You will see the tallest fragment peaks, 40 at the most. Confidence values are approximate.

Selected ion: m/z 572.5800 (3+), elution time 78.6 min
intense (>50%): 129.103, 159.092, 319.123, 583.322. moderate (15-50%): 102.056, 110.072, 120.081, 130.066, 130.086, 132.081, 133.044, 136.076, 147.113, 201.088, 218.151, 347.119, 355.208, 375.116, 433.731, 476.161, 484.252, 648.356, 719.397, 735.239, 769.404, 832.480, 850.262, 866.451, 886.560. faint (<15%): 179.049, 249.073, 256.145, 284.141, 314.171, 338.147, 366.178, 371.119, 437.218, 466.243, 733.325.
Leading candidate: C(cam)WESGDDPWVEHAK [85%]
Modifications: carbamidomethylation on C1; Intensity explained: 73%; Backbone bonds with an ion: 10 of 13
Ion assignments: 102.056 = Imm-E | 110.072 = Imm-H | 129.103 = y1-H2O | 130.086 = y1-NH3 | 133.044 = a1 | 147.113 = y1 | 159.092 = Imm-W | 218.151 = y2 | 256.145 = int. PW-CO | 284.141 = int. PW | 319.123 = a2 | 338.147 = int. EHA | 347.119 = b2 | 355.208 = y3 | 366.178 = int. VEH | 375.116 = int. SGDD | 433.731 = y7 2+ | 437.218 = int. VEHA | 466.243 = y4-H2O | 476.161 = b3 | 484.252 = y4 | 583.322 = y5 | 735.239 = b6 | 769.404 = y6 | 850.262 = b7 | 866.451 = y7

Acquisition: Organism: Homo sapiens. Experimental condition: material: cell line. Enzyme used for proteolysis: trypsin. Fragmentation was done with HCD.